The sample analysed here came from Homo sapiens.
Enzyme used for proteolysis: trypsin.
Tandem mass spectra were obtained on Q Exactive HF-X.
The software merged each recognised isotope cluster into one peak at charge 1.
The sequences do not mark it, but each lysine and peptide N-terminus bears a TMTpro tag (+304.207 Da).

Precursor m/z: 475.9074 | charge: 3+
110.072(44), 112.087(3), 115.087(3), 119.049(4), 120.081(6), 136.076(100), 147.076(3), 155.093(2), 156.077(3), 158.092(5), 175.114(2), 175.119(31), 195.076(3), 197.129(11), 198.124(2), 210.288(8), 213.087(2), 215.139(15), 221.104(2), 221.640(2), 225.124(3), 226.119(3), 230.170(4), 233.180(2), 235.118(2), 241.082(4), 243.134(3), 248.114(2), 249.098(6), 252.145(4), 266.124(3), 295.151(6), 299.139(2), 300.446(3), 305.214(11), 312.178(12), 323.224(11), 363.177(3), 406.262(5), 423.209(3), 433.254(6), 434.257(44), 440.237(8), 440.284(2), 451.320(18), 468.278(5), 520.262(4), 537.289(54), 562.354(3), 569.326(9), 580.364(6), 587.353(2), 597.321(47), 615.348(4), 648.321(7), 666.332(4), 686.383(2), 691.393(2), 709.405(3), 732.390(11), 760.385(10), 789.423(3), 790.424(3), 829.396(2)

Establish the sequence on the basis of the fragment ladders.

For precursor m/z 475.9074 and charge 3+: neutral mass 1424.700 Da.

The y series is read from the C-terminus and starts from water plus a proton (19.018):
y1 175.119: +156.101 = R
y2 312.178: +137.059 = H
y3 440.237: +128.059 = Q
y4 537.289: +97.052 = P
y5 666.332: +129.043 = E
y6 829.396: +163.064 = Y
Remaining mass between the last y ion and MH+: 596.31 = a gap that could be E + Y, after taking off the terminal +304.21

Start at 1.007 (a proton) and follow the b series from the N-terminus:
b1 434.257: +433.250 = E with the terminal +304.21
b2 597.321: +163.064 = Y
b3 760.385: +163.064 = Y

The match is EYYEPQHR (calculated mass 1424.701 Da).

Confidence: confident
Labelled peaks: 175.119 y1, 312.178 y2, 440.237 y3, 537.289 y4, 666.332 y5, 829.396 y6, 434.257 b1, 597.321 b2, 760.385 b3, 158.092 y1-NH3, 295.151 y2-NH3, 423.209 y3-NH3, 520.262 y4-NH3, 648.321 y5-H2O, 406.262 a1, 569.326 a2, 732.390 a3, 198.124 PQ-CO internal, 226.119 PQ internal, 266.124 QH internal, 363.177 PQH internal, 110.072 imm(H), 112.087 imm(R-NH3), 136.076 imm(Y), 305.214 whole tag